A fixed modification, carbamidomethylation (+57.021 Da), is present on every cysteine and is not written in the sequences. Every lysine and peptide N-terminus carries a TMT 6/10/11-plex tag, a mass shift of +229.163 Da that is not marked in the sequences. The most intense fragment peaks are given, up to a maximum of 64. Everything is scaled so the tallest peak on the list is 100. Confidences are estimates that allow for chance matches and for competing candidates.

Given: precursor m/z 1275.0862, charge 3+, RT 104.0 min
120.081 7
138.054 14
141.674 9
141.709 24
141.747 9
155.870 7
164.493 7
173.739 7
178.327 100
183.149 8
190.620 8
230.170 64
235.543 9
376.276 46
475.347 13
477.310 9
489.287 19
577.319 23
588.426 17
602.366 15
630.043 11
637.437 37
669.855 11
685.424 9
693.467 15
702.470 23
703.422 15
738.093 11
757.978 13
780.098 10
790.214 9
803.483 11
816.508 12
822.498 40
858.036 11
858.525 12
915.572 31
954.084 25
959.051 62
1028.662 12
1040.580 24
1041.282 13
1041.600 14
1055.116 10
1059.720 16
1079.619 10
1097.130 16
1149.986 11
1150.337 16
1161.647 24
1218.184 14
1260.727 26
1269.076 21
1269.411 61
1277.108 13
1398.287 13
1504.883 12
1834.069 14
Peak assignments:
376.276 y1
475.347 y2
588.426 y3
702.470 y4
1059.720 y5
637.437 y7++
954.084 y12++
1055.116 y14++
1398.287 y18++
489.287 b3
602.366 b4
703.422 b5
816.508 b6
915.572 b7
1028.662 b8
693.467 b9++
757.978 b10++
822.498 b11++
858.036 b12++
959.051 b14++
1040.580 b15++
1097.130 b16++
1161.647 b17++
1218.184 b18++
1269.076 prec-H2O+++
1269.411 prec-NH3+++
230.170 cleaved tag
Candidates, best first:
* GTTITLVLKEEASDYLELDTIKNLVK (0.99)
Explained intensity: 60%; Source protein: Endoplasmin (HSP90B1, P14625); Residues: 244-269; Species: Homo sapiens; Measured neutral mass: 3822.237 Da

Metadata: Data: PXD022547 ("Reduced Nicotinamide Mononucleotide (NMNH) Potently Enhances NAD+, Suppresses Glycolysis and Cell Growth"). The sample under study is from Homo sapiens. Recorded for this sample: material: cultured cells. Digestion of the proteins employed trypsin. Data were collected with HCD fragmentation on Orbitrap Fusion Lumos.